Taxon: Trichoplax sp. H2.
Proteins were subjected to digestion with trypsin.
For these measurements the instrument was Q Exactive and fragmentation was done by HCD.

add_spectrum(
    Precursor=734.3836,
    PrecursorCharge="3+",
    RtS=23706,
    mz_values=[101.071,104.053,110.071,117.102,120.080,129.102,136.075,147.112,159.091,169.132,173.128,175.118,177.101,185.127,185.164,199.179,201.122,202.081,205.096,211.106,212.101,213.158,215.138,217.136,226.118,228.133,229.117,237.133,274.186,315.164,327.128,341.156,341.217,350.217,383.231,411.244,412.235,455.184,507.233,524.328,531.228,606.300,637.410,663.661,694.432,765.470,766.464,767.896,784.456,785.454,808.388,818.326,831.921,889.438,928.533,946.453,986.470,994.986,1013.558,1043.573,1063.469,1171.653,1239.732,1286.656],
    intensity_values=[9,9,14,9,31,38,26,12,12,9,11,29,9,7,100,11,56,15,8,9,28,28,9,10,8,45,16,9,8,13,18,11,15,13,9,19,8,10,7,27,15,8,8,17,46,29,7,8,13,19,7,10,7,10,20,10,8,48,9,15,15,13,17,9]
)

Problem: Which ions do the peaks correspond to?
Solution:
  175.12 y1 +R
  274.19 y2 +V
  411.24 y3 +H
  524.33 y4 +L
  637.41 y5 +I
  694.43 y6 +G
  765.47 y7 +A
  928.53 y8 +Y
  1171.65 y10 +KD
  767.90 y13²⁺ +TFD
  831.92 y14²⁺ +Q
  889.44 y15²⁺ +D
  946.45 y16²⁺ +N
  994.99 y17²⁺ +P
  663.66 y17³⁺
  213.16 b2 +VI
  986.47 y17-NH3²⁺
  185.16 a2
  212.10 PN internal
  237.13 HV internal
  327.13 PND internal
  350.22 LHV internal
  455.18 PNDQ internal
  101.07 immonium Q
  110.07 immonium H
  120.08 immonium F
  136.08 immonium Y

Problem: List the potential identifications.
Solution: VIPNDQTFDKDYAGILHVR (prob. 0.99)